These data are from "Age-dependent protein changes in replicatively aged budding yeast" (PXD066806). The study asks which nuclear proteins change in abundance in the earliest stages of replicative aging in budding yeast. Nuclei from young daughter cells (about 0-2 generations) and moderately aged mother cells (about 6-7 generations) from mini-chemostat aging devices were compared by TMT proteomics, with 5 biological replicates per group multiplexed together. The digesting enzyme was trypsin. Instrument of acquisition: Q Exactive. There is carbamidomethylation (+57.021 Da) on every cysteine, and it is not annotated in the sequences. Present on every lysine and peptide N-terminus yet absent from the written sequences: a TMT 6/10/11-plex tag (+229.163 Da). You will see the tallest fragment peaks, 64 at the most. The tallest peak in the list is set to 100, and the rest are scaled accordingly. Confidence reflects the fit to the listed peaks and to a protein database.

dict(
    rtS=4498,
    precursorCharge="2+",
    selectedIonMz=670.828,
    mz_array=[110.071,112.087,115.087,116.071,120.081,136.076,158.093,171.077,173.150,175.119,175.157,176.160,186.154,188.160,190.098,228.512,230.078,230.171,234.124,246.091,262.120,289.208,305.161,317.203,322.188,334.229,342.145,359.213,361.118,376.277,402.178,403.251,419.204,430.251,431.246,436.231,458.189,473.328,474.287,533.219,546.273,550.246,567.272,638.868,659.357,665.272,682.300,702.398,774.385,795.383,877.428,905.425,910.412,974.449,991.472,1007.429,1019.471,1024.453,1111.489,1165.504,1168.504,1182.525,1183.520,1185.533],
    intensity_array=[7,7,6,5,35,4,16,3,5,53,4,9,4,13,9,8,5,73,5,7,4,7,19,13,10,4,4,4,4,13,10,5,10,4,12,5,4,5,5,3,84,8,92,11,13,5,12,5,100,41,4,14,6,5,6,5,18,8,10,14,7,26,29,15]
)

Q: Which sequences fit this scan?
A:
#1 SNDIDMNFR, secure

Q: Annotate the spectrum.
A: [(112.087, "immonium R-NH3"), (120.081, "immonium F"), (158.093, "y1-NH3"), (175.119, "y1"), (230.078, "int. ND"), (230.171, "whole tag"), (234.124, "int. NF-CO"), (246.091, "int. MN"), (262.120, "int. NF"), (289.208, "a1"), (305.161, "y2-NH3"), (317.203, "b1"), (322.188, "y2"), (361.118, "int. DMN"), (403.251, "a2"), (419.204, "y3-NH3"), (431.246, "b2"), (436.231, "y3"), (458.189, "int. NDID"), (546.273, "b3"), (550.246, "y4-NH3"), (567.272, "y4"), (659.357, "b4"), (665.272, "y5-NH3"), (682.300, "y5"), (774.385, "b5"), (795.383, "y6"), (877.428, "a6"), (905.425, "b6"), (910.412, "y7"), (991.472, "a7"), (1007.429, "y8-NH3"), (1019.471, "b7"), (1024.453, "y8")]

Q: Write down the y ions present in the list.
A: y1, y2, y3, y4, y5, y6, y7 and y8.

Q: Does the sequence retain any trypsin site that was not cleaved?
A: Zero.